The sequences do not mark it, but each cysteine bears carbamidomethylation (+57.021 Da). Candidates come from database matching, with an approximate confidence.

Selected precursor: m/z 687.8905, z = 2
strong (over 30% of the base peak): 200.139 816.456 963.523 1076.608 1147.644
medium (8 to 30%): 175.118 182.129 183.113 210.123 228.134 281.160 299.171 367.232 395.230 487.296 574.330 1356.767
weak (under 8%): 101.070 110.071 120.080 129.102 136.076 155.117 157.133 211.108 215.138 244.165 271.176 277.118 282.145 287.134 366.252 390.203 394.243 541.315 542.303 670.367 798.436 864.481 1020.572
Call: QVAIFELSGAAIR (confidence 0.99)
PTMs: none; Formula: C62H103N17O18; Theoretical neutral mass: 1373.7667 Da; Precursor mass error: -0.2 ppm; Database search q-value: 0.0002; Measured neutral mass: 1373.766 Da; Stretches of unproven order: Q1-V2, E6-L7, G9-I12
Peak identities: 175.12 [y1+], 487.30 [y5+], 574.33 [y6+], 816.46 [y8+], 963.52 [y9+], 1076.61 [y10+], 1147.64 [y11+], 228.13 [b2+], 299.17 [b3+], 210.12 [b2-H2O+], 211.11 [b2-NH3+], 281.16 [b3-H2O+], 282.15 [b3-NH3+], 394.24 [b4-H2O+], 395.23 [b4-NH3+], 541.32 [b5-H2O+], 101.07 [a1+], 200.14 [a2+], 271.18 [a3+], 277.12 [int(FE)], 287.13 [int(SGAA)], 390.20 [int(IFE)], 120.08 [imm F]

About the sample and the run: Enzymatic digestion was performed using trypsin. Spectra from Orbitrap Fusion Lumos.